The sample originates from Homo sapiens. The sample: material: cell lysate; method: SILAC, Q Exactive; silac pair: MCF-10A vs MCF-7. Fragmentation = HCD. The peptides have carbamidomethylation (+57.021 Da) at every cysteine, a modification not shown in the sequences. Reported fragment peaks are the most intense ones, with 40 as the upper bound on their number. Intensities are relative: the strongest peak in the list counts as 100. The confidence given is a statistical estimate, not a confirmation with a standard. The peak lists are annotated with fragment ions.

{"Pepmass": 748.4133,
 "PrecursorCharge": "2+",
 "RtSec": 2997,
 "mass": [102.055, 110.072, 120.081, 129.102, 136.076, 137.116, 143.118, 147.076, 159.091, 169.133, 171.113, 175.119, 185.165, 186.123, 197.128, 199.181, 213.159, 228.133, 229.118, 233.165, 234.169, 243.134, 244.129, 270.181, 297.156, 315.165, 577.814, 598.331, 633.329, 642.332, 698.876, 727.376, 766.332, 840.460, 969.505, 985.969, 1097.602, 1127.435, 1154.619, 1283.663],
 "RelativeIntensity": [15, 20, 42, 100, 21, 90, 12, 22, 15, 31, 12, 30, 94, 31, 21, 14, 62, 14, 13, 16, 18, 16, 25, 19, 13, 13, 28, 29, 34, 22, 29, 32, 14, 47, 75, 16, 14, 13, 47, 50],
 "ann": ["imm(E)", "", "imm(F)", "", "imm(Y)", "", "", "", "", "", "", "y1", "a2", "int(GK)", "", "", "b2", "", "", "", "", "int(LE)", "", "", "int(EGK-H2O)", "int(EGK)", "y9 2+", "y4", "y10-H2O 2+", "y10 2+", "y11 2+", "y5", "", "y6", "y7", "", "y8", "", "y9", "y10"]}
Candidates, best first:
1. VLEGKELEFYLR, probability 0.99
Modifications: none; Theoretical neutral mass: 1494.8082 Da; Error: +2.6 ppm; Intensity explained: 60%; Observed mass: 1494.812 Da